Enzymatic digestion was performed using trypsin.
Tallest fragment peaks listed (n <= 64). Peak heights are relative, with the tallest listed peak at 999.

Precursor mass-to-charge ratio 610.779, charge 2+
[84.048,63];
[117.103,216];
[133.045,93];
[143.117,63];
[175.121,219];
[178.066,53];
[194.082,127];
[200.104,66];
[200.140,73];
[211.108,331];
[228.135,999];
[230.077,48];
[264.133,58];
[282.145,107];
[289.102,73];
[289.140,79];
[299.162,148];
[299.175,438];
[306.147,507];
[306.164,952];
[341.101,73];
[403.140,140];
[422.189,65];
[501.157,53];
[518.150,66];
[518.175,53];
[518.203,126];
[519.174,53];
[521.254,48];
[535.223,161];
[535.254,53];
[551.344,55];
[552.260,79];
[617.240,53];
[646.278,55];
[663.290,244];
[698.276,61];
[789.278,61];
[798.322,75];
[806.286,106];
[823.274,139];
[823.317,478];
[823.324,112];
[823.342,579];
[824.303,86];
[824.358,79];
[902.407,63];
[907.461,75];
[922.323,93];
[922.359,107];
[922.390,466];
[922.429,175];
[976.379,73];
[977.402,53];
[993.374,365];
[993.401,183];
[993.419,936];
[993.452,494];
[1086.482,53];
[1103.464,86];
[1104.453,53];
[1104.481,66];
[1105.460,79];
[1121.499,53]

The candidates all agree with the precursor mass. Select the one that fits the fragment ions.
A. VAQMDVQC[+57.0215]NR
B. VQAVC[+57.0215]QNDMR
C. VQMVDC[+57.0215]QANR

Pick B, VQAVC[+57.0215]QNDMR. Counting the matched b and y ions gives 4 for A, 10 for B and 4 for C.

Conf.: 0.90
What each peak is:
* 228.135 = b2
* 306.164 = y2
* 993.419 = y8
* 823.317 = y6
* 922.390 = y7
* 299.175 = b3
* 211.108 = b2-NH3
* 663.290 = y5
* 175.121 = y1
* 535.223 = y4
* 403.140 = int. C[+57.0215]QN
* 518.203 = y4-NH3
* 282.145 = b3-NH3
* 806.286 = y6-NH3
* 133.045 = immonium C(cam)
* 1103.464 = y9-H2O
* 289.140 = y2-NH3
* 552.260 = y9-H2O++
* 200.140 = a2
* 289.102 = int. C[+57.0215]Q
* 976.379 = y8-NH3
* 200.104 = int. QA
* 1104.481 = y9-H2O 13C
* 646.278 = y5-NH3
* 518.175 = int. C[+57.0215]QND
* 1104.453 = y9-NH3
* 1121.499 = y9
* 230.077 = int. ND